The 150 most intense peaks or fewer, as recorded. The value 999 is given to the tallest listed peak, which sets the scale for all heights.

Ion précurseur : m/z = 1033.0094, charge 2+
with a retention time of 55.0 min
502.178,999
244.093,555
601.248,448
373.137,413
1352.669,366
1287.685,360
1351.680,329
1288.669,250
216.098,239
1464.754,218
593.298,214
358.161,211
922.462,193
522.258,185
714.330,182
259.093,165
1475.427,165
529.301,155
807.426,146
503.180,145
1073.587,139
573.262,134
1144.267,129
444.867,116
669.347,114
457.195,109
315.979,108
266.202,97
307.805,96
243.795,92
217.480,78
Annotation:
* 522.258 = y(4)
* 593.298 = y(5) +A
* 807.426 = y(7) +TI
* 922.462 = y(8) +D
* 1351.680 = y(12)
* 1464.754 = y(13) +I
* 244.093 = b(2) +[Carbamidomethyl]-DA
* 373.137 = b(3) +E
* 502.178 = b(4) +E
* 601.248 = b(5) +V
* 714.330 = b(6) +I
* 529.301 = y(5)-CH4SO
* 1287.685 = y(12)-CH4SO
* 216.098 = a(2)
* 259.093 = internal EE
* 358.161 = internal EEV
* 503.180 = b(4) iso1
Peptide candidates:
1. [Carbamidomethyl]-DAEEVISQTIDTIADM[Oxidation]IK	75%
Neutral mass: 2064.004 Da

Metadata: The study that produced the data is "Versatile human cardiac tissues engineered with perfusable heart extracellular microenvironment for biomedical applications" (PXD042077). The sample was prepared from Sus scrofa domesticus. Recorded for this sample: material: decellularized heart extracellular matrix hydrogel. Proteins were subjected to digestion with trypsin. Setup: Q Exactive HF, HCD.